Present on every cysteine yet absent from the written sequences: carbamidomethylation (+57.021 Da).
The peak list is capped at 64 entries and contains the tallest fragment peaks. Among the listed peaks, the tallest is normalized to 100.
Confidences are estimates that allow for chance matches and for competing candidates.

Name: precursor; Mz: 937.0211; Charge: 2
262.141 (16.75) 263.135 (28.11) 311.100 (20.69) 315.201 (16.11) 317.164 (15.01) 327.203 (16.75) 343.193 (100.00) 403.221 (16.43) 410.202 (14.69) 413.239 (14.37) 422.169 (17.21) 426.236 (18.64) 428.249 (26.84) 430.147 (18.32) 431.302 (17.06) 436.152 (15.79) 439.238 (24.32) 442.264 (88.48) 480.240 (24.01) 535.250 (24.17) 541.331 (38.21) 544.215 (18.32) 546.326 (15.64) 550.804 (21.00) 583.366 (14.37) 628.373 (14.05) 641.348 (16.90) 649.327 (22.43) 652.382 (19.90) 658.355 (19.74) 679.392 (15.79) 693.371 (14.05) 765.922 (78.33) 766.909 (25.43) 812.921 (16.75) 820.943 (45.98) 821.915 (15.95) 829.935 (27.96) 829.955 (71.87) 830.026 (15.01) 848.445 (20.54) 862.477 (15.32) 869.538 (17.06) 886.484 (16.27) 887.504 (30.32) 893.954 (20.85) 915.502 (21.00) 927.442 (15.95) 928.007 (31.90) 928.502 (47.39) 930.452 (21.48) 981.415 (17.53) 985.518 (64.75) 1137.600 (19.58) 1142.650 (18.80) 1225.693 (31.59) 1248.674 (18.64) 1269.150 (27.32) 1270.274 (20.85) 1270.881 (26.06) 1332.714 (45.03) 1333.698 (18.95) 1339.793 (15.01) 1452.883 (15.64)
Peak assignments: 262.141 y2; 422.169 y3; 535.250 y4; 848.445 y7; 985.518 y8; 1332.714 y11; 765.922 y13++; 829.955 y14++; 886.484 y15++; 343.193 b3; 442.264 b4; 541.331 b5; 628.373 b6; 1225.693 b11; 820.943 y14-H2O++; 315.201 a3; 928.007 parent-H2O++; 928.502 parent-NH3++; 327.203 QVV internal
Candidate: TLQVVSFLHTVLLCDK - confident, 99%
Elemental formula: C85H141N21O24S; Bonds covered: 12 of 15; Source protein: Transcriptional regulator ATRX (ATRX, P46100); Protein positions: 1601-1616; Protein's organism: Homo sapiens

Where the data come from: Material from Homo sapiens was analysed. Sample details: material: esophagogastric junction tissue. The sample was digested using trypsin. Measured on autoflex.